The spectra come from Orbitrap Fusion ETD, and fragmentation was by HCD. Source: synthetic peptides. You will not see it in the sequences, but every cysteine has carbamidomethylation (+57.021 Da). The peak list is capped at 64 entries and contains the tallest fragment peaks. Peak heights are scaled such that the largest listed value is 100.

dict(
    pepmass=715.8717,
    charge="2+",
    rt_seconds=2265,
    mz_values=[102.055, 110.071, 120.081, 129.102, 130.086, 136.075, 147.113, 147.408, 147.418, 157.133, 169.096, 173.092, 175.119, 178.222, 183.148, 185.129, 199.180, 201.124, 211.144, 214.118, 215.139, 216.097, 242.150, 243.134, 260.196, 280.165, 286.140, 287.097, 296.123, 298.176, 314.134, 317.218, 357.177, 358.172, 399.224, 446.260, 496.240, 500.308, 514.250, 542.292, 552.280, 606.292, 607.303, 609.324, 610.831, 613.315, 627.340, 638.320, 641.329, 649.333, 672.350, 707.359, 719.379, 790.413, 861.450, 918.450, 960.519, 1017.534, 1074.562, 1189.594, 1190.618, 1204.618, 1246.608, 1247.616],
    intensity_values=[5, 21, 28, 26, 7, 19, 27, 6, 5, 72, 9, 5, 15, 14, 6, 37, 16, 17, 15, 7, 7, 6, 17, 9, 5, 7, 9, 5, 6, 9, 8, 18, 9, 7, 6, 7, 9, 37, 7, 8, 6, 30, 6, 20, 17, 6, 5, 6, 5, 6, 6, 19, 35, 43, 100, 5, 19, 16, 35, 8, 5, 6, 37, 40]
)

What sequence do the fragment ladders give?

The neutral mass is 1429.729 Da for the 2+ precursor at m/z 715.8717.

From a start of water plus a proton (19.018), the y ions read from the C-terminal end:
y1 147.113: +128.095 = K
y2 260.196: +113.083 = L/I
y3 317.218: +57.022 = G
y4 446.260: +129.042 = E
y5 606.292: +160.032 = C(+57.02)
y6 719.379: +113.087 = L/I
y7 790.413: +71.034 = A
y8 861.450: +71.037 = A
y9 960.519: +99.069 = V
y10 1017.534: +57.015 = G
y11 1074.562: +57.028 = G
y12 1189.594: +115.032 = D
y13 1246.608: +57.014 = G
Last y ion to MH+: 184.13 = a gap consistent with A + L/I

b ions, from the N-terminus, starting at a proton (1.007):
b2 185.129: +184.122 = a gap consistent with A + L/I
b3 242.150: +57.021 = G
b4 357.177: +115.027 = D
b? 641.329: +284.152 = a gap consistent with Q + R

The steps fix <184.122>GDGGVAALCEGLK, where a mass stands for residues that they leave open. L is written for L/I.

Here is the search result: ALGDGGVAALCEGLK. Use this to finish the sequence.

184.122 = AL (calculated 184.121)
Total: 1429.724 Da calculated, 1429.729 Da from the precursor.

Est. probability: 0.99
Marked peaks:
m/z 102.055: immonium E
m/z 129.102: y1-H2O+
m/z 130.086: y1-NH3+
m/z 147.113: y1+
m/z 157.133: a2+
m/z 185.129: b2+
m/z 214.118: internal GGV
m/z 242.150: b3+
m/z 260.196: y2+
m/z 286.140: internal LGD
m/z 287.097: internal GDGG
m/z 317.218: y3+
m/z 357.177: b4+
m/z 446.260: y4+
m/z 552.280: b7-H2O+
m/z 606.292: y5+
m/z 607.303: y5+ isotope
m/z 641.329: b8+
m/z 707.359: parent-NH3++
m/z 719.379: y6+
m/z 790.413: y7+
m/z 861.450: y8+
m/z 960.519: y9+
m/z 1017.534: y10+
m/z 1074.562: y11+
m/z 1189.594: y12+
m/z 1246.608: y13+
m/z 1247.616: y13+ isotope